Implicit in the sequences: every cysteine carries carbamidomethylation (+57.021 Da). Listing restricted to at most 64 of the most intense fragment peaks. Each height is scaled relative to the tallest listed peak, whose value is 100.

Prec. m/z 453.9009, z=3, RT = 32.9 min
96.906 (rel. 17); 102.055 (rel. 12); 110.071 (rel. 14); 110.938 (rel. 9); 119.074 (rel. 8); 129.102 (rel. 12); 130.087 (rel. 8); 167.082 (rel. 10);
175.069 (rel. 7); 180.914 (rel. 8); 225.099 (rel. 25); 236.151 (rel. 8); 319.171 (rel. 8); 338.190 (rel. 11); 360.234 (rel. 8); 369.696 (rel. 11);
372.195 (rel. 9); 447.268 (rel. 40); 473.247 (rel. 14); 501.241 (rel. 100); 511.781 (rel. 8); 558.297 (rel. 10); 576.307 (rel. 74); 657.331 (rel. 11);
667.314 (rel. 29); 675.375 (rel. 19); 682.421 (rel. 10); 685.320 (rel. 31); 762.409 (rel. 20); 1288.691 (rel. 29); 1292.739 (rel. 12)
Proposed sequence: RASGEPSVESGRK
Match confidence: 90%
Modified residues: none; Formula: C54H94N20O21; Calculated monoisotopic mass: 1358.6902 Da; Precursor mass error: -6.9 ppm; Share of listed intensity explained: 69%; Bonds covered: 7 of 12; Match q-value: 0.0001; Taxon: Rattus norvegicus; Observed mass: 1358.681 Da
Peak identities: 102.06 [imm E], 129.10 [y_1-H2O], 130.09 [y_1-NH3], 338.19 [y_6++], 360.23 [y_3], 372.20 [b_4], 447.27 [y_4], 473.25 [a_5], 501.24 [b_5], 558.30 [y_5-H2O], 576.31 [y_5], 657.33 [a_7], 667.31 [b_7-H2O], 675.38 [y_6], 685.32 [b_7], 762.41 [y_7]

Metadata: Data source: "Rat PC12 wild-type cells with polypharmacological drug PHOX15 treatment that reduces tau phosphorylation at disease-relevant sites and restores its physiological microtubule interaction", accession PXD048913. Source organism: Rattus norvegicus. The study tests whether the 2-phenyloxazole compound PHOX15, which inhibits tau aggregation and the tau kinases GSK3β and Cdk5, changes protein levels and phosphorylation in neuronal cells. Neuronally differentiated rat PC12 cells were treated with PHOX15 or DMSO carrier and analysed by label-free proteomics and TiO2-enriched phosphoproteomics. For digestion, trypsin was used. MS/MS acquired on Q Exactive.